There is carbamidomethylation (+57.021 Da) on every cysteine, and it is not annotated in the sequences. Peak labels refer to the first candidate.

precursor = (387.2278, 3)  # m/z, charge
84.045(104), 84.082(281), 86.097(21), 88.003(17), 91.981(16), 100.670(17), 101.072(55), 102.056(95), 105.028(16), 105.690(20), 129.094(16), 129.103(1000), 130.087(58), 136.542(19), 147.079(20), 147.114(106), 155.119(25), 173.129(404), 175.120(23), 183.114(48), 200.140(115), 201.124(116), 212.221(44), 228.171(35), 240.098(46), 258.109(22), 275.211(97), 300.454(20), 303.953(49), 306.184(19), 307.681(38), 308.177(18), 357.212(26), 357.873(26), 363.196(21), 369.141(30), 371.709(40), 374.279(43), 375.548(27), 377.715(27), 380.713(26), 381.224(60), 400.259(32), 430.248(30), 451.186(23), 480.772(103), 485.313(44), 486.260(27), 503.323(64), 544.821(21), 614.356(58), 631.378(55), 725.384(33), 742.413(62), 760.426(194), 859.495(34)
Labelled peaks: {"y1": 147.114, "y2": 275.211, "y3": 374.279, "y4": 503.323, "y5": 631.378, "y6": 760.426, "y6^2": 380.713, "y7": 859.495, "y7^2": 430.248, "y8^2": 480.772, "y9^2": 544.821, "b2": 200.140, "b4": 400.259, "y1-H2O": 129.103, "y1-NH3": 130.087, "y4-H2O": 485.313, "y5-NH3": 614.356, "y5-NH3^2": 307.681, "y6-H2O": 742.413, "y6-H2O^2": 371.709, "b2-NH3": 183.114, "precursor-H2O^3": 381.224, "immonium E-H2O": 84.045, "immonium K-NH3": 84.082, "immonium Q": 101.072, "immonium E": 102.056}
Possible identities:
- AKTVEQEVKK, probability 0.99
Molecular formula: C50H90N14O17
Backbone bonds with an ion: 9 of 9
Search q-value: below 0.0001

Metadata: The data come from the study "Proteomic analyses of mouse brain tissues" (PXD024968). Origin (species): Mus musculus. Proteins were subjected to digestion with trypsin. The instrument was Q Exactive HF, and the fragmentation method was HCD.